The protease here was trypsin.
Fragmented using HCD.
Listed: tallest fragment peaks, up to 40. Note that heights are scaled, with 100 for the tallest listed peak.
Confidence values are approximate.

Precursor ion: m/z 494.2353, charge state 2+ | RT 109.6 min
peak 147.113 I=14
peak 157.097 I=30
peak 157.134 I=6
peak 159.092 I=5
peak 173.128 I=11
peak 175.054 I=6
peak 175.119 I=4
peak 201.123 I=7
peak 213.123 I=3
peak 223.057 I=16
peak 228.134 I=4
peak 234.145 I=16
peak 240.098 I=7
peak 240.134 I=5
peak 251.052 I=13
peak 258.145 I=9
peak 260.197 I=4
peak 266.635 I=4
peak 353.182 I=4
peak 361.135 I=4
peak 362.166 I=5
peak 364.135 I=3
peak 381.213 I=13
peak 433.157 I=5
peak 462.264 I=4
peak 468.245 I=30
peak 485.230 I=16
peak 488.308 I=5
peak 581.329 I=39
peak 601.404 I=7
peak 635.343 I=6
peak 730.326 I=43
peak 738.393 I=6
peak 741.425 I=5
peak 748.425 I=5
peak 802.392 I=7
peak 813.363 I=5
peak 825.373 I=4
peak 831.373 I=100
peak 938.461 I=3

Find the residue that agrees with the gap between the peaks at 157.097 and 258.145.
Observed 101.048, residue mass 101.048, matched to threonine (T).

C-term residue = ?
K (lysine).

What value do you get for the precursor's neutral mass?
It is 986.456 Da, since (m/z − 1.00728) × 2 gives that value.

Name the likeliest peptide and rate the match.
1) GVTC(+45.99)LSFSK - 99%

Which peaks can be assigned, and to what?
y1 = 147.113, y2 = 234.145, y3 = 381.213, y4 = 468.245, y5 = 581.329, y6 = 730.326, y7 = 831.373, b2 = 157.097, b3 = 258.145, y7-H2O = 813.363, b3-H2O = 240.134, precursor-H2O++ = 485.230, VT-CO internal = 173.128, VT internal = 201.123, TC(+45.99)-CO internal = 223.057, TC(+45.99) internal = 251.052, TC(+45.99)L internal = 364.135

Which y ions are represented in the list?
y1, y2, y3, y4, y5, y6 and y7.

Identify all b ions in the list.
b2 and b3.